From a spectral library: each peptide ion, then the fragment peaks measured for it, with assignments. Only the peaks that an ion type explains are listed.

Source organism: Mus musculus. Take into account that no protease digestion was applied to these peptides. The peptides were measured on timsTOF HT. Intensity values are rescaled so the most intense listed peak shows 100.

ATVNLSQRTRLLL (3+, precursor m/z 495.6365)
(489.629, 4.7) [parent-H2O+++]
(493.806, 10.3) [y8++]
(550.356, 13.8) [y9++]
(564.323, 3.2) [b10++]
(607.373, 67.2) [y10++]
(615.418, 3.4) [y5]
(656.907, 100.0) [y11++]
(707.432, 31.1) [y12++]
Confidence in the match: 99%

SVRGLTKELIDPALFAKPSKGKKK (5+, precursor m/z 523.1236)
(229.119, 11.7) [int(ID)]
(427.245, 17.4) [b8-H2O++]
(436.253, 32.1) [b8++]
(450.806, 13.4) [y8++]
(467.300, 12.6) [y13+++]
(486.326, 29.7) [y9++]
(492.797, 54.7) [b9++]
(559.854, 15.1) [y10++]
(560.359, 19.2) [y10++ 13C]
(606.852, 100.0) [b11++]
(614.363, 11.5) [b6]
(616.399, 76.3) [y11++]
(651.922, 12.7) [y12++]
(675.457, 12.0) [y6]
(690.897, 26.8) [b13++]
(742.468, 9.9) [b7]
(757.955, 14.0) [y14++]
(772.505, 94.1) [y7]
(871.503, 10.4) [b8]
Confidence in the match: 99%